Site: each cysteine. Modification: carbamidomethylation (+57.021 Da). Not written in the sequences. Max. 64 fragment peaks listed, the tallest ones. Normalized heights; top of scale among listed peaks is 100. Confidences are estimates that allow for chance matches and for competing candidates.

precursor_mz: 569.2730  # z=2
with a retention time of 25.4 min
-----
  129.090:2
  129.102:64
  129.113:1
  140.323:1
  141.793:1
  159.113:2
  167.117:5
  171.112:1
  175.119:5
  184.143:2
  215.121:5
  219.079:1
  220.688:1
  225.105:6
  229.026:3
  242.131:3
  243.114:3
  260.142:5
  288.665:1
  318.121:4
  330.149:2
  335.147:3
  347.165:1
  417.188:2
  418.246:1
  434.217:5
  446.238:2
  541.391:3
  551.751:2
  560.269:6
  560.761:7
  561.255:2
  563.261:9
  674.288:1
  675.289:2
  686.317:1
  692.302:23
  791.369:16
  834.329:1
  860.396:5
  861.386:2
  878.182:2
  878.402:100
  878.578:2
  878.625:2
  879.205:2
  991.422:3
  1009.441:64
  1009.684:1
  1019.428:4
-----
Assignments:
175.119,y1
335.147,y2
434.217,y3
563.261,y4
692.302,y5
791.369,y6
878.402,y7
1009.441,y8
260.142,b2
446.238,b4
318.121,y2-NH3
417.188,y3-NH3
674.288,y5-H2O
860.396,y7-H2O
991.422,y8-H2O
242.131,b2-H2O
243.114,b2-NH3
330.149,b3-NH3
686.317,b6-H2O
418.246,a4
560.269,parent-H2O²⁺
560.761,parent-NH3²⁺
219.079,internal MS
129.113,Imm-R
Best candidate: KMSVEEVCR
Certainty: 99%
Not ruled out: none found
Monoisotopic mass: 1136.5318 Da | Precursor error: -0.3 ppm | Intensity explained: 69% | Bonds covered: 8 of 8 | Protein: Sodium/potassium-transporting ATPase subunit alpha-3 (ATP1A3, P13637) | Position in protein: 35-43 | Species: Homo sapiens | Measured neutral mass: 1136.531 Da

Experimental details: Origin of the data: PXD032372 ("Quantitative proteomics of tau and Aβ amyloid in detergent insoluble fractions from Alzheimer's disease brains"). Source organism: Homo sapiens. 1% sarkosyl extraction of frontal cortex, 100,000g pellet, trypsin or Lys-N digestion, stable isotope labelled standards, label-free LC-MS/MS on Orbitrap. Enzyme: Lys-N. Instrument and fragmentation method: Orbitrap Eclipse, HCD.